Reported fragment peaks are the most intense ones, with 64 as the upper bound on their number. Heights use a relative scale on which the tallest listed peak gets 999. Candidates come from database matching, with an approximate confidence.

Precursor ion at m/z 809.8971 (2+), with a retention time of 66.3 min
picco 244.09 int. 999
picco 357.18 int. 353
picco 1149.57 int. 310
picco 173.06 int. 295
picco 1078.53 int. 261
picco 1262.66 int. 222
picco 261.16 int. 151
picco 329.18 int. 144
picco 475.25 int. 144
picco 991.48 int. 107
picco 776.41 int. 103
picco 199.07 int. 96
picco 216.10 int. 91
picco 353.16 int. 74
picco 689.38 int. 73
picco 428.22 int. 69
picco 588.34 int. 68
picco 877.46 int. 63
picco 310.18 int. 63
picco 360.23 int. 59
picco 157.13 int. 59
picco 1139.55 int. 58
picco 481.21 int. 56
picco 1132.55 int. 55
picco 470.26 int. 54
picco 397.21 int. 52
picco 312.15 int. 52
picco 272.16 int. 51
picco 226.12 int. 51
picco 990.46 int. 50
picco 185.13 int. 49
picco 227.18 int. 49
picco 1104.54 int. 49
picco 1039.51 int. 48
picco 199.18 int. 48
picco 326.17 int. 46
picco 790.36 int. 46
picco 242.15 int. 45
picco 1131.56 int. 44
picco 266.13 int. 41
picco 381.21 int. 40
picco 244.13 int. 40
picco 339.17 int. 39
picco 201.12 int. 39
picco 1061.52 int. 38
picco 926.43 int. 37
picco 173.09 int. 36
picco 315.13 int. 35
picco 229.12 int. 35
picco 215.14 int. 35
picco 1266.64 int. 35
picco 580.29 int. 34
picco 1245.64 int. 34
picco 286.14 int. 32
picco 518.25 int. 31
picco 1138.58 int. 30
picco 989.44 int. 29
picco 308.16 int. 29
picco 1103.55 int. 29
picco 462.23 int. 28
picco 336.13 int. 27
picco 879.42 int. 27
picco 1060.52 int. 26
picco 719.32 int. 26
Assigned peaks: [(310.18, "y2 +YK"), (381.21, "y3 +A"), (926.43, "y8"), (1039.51, "y9 +L"), (1138.58, "y10 +V"), (1266.64, "y11 +Q"), (216.10, "b2 +TN"), (353.16, "b3 +H"), (481.21, "b4 +Q"), (580.29, "b5 +V"), (879.42, "b8 +LDA"), (199.07, "b2-NH3"), (336.13, "b3-NH3")]
Candidate: TNHQVLDAMEVAYK
Confidence: fairly confident
PTMs: none; Elemental formula: C70H111N19O23S; Calculated mass: 1617.7821 Da; Error: -1.5 ppm; Intensity explained: 12%; Backbone bonds with an ion: 8 of 13; Protein's organism: Cupriavidus metallidurans

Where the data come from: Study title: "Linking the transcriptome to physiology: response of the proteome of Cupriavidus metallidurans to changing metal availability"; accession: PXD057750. The sample was obtained from Cupriavidus metallidurans CH34. Sample conditions: medium: Tris-buffered mineral salt medium with sodium gluconate. The proteins were cleaved with trypsin. Setup: Orbitrap Exploris 480, HCD.